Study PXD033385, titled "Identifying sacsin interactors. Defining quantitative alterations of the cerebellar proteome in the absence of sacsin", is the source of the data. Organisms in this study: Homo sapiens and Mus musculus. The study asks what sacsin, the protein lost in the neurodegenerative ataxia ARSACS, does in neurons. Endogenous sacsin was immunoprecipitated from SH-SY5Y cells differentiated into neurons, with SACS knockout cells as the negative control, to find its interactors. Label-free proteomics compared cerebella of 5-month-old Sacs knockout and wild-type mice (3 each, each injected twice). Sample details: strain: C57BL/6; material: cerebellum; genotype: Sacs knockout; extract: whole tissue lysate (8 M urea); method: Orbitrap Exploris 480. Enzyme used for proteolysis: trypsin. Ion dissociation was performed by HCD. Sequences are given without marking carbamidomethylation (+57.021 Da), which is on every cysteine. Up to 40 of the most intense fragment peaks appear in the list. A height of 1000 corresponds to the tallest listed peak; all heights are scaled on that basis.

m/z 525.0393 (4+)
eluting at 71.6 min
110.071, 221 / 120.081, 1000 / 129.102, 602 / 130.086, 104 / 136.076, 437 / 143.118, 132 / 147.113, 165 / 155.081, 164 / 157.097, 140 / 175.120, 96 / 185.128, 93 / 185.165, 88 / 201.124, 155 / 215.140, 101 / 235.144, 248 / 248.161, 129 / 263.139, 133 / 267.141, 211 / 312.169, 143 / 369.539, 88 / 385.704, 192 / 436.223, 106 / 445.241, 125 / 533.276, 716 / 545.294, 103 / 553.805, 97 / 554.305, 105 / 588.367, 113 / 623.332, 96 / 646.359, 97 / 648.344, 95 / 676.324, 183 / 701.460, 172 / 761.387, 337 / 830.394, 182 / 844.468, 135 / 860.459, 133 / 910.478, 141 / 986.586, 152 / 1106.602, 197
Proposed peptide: VYSPHVLNLTLVDLPGMTK
Probability correct: 0.99
Next best: none close
Mods: none | Formula: C96H157N23O27S | Monoisotopic mass: 2096.1340 Da | Intensity explained: 56% | Backbone bonds with an ion: 9 of 18 | Residues whose order the peaks leave open: V1-Y2, S3-N8, L9-L11, G16-M17
Ion assignments:
imm(H) 110.071
y1-H2O 129.102
y1-NH3 130.086
imm(Y) 136.076
y1 147.113
int PG 155.081
int LT 215.140
a2 235.144
y2 248.161
b2 263.139
y5++ 267.141
y4 436.223
y5 533.276
b10-H2O++ 553.805
b10-H2O++ isotope 554.305
y6 646.359
y7 761.387
y8 860.459
b8 910.478
b10-H2O 1106.602